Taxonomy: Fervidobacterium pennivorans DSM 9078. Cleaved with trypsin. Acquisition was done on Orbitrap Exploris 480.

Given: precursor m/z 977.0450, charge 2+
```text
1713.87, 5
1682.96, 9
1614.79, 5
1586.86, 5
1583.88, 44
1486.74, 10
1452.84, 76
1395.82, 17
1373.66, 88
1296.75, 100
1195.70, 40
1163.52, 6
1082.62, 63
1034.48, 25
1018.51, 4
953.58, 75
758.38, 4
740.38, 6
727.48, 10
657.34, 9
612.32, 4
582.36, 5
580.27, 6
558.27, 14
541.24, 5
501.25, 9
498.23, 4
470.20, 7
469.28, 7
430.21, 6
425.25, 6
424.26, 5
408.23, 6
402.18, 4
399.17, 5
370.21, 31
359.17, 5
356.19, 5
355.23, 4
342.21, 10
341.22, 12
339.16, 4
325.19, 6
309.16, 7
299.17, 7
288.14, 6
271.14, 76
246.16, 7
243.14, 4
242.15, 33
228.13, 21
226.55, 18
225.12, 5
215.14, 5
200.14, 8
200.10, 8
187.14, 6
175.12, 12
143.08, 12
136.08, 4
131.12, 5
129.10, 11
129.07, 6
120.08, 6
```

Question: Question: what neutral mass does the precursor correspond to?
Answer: 1952.075 Da, i.e. (m/z − 1.00728) × 2.

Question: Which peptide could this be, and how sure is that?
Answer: AAQVMGVTIEPEAALLIAR
Certainty: very high
Other candidates: none found

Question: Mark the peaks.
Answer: 143.08 [b2]; 175.12 [y1]; 187.14 [internal-TI-CO]; 200.10 [internal-AQ]; 200.14 [internal-QV-CO]; 215.14 [internal-TI]; 228.13 [internal-QV]; 243.14 [a3]; 246.16 [y2]; 271.14 [b3]; 288.14 [internal-VMG]; 299.17 [internal-AQV]; 342.21 [y3-NH3]; 370.21 [b4]; 430.21 [internal-AQVM]; 501.25 [b5]; 541.24 [b6-NH3]; 558.27 [b6]; 657.34 [b7]; 727.48 [y7]; 740.38 [b8-H2O]; 758.38 [b8]; 953.58 [y9]; 1082.62 [y10]; 1195.70 [y11]; 1296.75 [y12]; 1395.82 [y13]; 1452.84 [y14]; 1583.88 [y15]; 1682.96 [y16]

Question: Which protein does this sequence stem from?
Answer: Holliday junction branch migration complex subunit RuvB (ruvB, H9UAJ0), residues 208 to 226.

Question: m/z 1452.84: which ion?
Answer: You are looking at y14 at m/z 1452.84, which corresponds to the last 14 residues (GVTIEPEAALLIAR), charge 1+.

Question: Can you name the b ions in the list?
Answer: b2, b3, b4, b5, b6, b7 and b8.

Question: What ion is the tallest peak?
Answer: The peak at m/z 1296.75 is assigned to y12, which represents the last 12 residues (TIEPEAALLIAR), charge 1+.